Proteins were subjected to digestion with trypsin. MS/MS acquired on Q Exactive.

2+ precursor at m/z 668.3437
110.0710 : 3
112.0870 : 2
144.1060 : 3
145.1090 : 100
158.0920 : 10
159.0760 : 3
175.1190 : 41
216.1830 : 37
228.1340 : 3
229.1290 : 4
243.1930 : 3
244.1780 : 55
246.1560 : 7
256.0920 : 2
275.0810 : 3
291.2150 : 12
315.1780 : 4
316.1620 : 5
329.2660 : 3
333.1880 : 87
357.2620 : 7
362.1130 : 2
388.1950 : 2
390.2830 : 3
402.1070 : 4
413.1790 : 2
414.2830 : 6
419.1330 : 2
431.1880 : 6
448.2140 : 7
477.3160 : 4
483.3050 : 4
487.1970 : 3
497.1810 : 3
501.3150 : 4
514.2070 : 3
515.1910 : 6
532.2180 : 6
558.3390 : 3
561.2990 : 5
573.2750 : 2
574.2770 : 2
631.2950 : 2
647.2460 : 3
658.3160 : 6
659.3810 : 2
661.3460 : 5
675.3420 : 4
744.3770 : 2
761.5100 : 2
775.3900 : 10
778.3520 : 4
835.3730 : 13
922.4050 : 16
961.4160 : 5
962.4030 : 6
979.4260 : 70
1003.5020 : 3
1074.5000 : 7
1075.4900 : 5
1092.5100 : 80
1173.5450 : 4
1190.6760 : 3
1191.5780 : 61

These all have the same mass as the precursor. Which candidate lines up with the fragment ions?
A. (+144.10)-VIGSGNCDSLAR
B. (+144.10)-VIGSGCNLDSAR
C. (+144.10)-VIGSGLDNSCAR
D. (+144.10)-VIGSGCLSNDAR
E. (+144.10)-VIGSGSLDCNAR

B
Counting the matched b and y ions gives 14 for A, 19 for B, 12 for C, 14 for D and 12 for E.

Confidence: almost certain
Assignments:
112.09: imm. R-NH3
145.11: tag ion
158.09: y1-NH3
159.08: internal SA
175.12: y1
216.18: a1
228.13: internal NL
229.13: y2-NH3
244.18: b1
246.16: y2
275.08: internal GCN
315.18: y3-H2O
316.16: y3-NH3
329.27: a2
333.19: y3
357.26: b2
362.11: internal SGCN
414.28: b3
431.19: y4-NH3
448.21: y4
483.31: b4-H2O
501.32: b4
558.34: b5
561.30: y5
658.32: y6-NH3
661.35: b6
675.34: y6
775.39: b7
778.35: y7
835.37: y8
922.41: y9
961.42: y10-H2O
962.40: y10-NH3
979.43: y10
1003.50: b9
1074.50: y11-H2O
1075.49: y11-NH3
1092.51: y11